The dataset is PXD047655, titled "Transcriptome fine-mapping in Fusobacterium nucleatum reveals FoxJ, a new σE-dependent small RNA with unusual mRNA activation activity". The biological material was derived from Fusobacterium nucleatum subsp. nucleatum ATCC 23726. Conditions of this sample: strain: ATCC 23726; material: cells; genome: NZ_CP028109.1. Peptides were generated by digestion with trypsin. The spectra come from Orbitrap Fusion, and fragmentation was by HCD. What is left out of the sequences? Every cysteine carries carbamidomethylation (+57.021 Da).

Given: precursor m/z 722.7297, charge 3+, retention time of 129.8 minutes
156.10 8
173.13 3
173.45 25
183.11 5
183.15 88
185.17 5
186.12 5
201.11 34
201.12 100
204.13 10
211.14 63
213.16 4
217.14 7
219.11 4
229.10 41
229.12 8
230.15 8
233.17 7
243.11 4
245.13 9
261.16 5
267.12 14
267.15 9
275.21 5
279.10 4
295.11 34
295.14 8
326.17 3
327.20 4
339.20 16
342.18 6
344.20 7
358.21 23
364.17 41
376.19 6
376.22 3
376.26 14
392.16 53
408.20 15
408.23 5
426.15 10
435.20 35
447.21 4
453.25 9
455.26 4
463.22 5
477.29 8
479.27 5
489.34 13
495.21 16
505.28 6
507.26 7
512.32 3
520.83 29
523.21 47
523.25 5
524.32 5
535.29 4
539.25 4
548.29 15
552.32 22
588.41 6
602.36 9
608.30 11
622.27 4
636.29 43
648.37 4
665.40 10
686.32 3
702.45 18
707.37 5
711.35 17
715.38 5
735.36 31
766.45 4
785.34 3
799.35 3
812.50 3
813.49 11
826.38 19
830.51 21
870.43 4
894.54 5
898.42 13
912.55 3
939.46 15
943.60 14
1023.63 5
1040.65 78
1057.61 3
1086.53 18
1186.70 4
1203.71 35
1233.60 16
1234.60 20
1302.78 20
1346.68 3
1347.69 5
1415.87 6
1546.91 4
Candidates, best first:
* DIPMYMIVYPLQNVITKK 0.99
Modified residues: none | Monoisotopic mass: 2165.1629 Da | Error: +2.0 ppm | Cleavages seen: 14 of 17 | Precursor neutral mass: 2165.167 Da | Residues the ladder does not order: D1-I2, M4-Y5
Matched peaks: 201.12 -> a2+, 229.12 -> b2+, 275.21 -> y2+, 326.17 -> b3+, 327.20 -> int. NVI, 339.20 -> int. PLQ, 342.18 -> int. QNV, 344.20 -> int. MIV, 376.22 -> int. IVY, 376.26 -> y3+, 392.16 -> int. PMY, 408.20 -> int. YMI, 426.15 -> int. MYM, 453.25 -> int. PLQN, 455.26 -> int. LQNV, 489.34 -> y4+, 507.26 -> int. YMIV, 512.32 -> y9-NH3++, 520.83 -> y9++, 523.21 -> int. PMYM, 552.32 -> int. PLQNV, 588.41 -> y5+, 602.36 -> y10++, 636.29 -> int. PMYMI, 665.40 -> int. PLQNVI, 702.45 -> y6+, 735.36 -> int. PMYMIV, 812.50 -> y7-H2O+, 813.49 -> y7-NH3+, 830.51 -> y7+, 943.60 -> y8+, 1023.63 -> y9-NH3+, 1040.65 -> y9+, 1186.70 -> y10-NH3+, 1203.71 -> y10+, 1302.78 -> y11+, 1415.87 -> y12+, 1546.91 -> y13+